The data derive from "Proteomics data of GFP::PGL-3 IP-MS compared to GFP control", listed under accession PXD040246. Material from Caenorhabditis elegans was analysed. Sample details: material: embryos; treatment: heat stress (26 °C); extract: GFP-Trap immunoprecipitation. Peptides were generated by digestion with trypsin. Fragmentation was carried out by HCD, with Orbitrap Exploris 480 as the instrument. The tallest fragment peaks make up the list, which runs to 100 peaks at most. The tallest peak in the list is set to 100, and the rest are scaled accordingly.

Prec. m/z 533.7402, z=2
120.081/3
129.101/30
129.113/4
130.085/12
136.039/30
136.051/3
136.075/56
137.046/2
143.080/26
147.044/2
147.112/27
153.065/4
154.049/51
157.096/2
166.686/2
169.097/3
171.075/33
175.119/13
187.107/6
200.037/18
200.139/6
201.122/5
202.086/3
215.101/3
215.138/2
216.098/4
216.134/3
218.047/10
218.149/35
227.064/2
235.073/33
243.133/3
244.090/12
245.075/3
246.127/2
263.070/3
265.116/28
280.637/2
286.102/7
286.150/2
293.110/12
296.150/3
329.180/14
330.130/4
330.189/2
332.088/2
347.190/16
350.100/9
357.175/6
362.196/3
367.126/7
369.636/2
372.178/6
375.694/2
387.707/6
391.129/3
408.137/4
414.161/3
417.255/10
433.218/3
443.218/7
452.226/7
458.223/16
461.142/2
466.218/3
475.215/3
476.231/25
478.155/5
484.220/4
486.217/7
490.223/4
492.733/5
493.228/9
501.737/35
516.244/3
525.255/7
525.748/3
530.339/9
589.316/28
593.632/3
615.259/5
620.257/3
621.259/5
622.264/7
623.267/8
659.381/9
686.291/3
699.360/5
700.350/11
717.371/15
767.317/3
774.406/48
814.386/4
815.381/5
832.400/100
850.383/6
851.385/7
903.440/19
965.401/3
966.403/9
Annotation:
ion	m/z
y1 +K	147.11
y2 +A	218.15
y3 +E	347.19
y4 +E	476.23
y5 +L	589.32
y6 +Q	717.37
y7 +D	832.40
y8²⁺ +M(ox)	490.22
b2 +SM(ox)	235.07
b3 +D	350.10
b4 +Q	478.16
y1-H2O	129.10
y1-NH3	130.09
y2-H2O	200.14
y2-NH3	201.12
y3-H2O	329.18
y4-H2O	458.22
y6-H2O	699.36
y6-NH3	700.35
y7-H2O	814.39
y7-NH3	815.38
b2-CH4SO	171.08
b3-CH4SO	286.10
b3-H2O	332.09
b4-CH4SO	414.16
parent-CH4SO²⁺	501.74
int. EEA	330.13
int. DQL	357.18
int. M(ox)DQ	391.13
int. DQLE	486.22
Candidate sequences:
- SM(ox)DQLEEAK [99%]
Formula: C42H71N11O19S
Theoretical neutral mass: 1065.4648 Da
Explained intensity: 47%
Bonds covered: 8 of 8
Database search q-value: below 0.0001